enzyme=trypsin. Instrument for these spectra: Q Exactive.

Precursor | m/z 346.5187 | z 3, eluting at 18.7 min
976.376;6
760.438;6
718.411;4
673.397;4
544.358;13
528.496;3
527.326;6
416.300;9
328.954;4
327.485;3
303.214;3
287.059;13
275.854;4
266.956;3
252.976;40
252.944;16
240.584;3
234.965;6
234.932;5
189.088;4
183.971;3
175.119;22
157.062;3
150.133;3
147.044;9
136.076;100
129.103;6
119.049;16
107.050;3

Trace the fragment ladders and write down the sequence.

Since the precursor at m/z 346.5187 has charge 3+, its neutral mass is 1036.534 Da.

y-ion ladder, read starting at the C-terminus, from H2O plus a proton (19.018):
y1 175.119: +156.101 = R
y2 303.214: +128.095 = K
y3 416.300: +113.086 = L/I
y4 544.358: +128.058 = Q
y5 673.397: +129.039 = E
y6 760.438: +87.041 = S
From the final y ion to the full peptide (MH+): 277.10 = a gap that may be N + Y (this step gives no order)

Putting the steps together: (277.10 Da)SEQLKR. This is not a full sequence. L stands for leucine or isoleucine, which have the same mass.

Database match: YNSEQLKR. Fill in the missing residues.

Gap 277.10 -> YN (277.106)
The whole peptide comes to 1036.530 Da, against 1036.534 measured.

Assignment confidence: 99%
Annotation: 136.08: imm. Y, 175.12: y1, 303.21: y2, 416.30: y3, 527.33: y4-NH3, 544.36: y4, 673.40: y5, 760.44: y6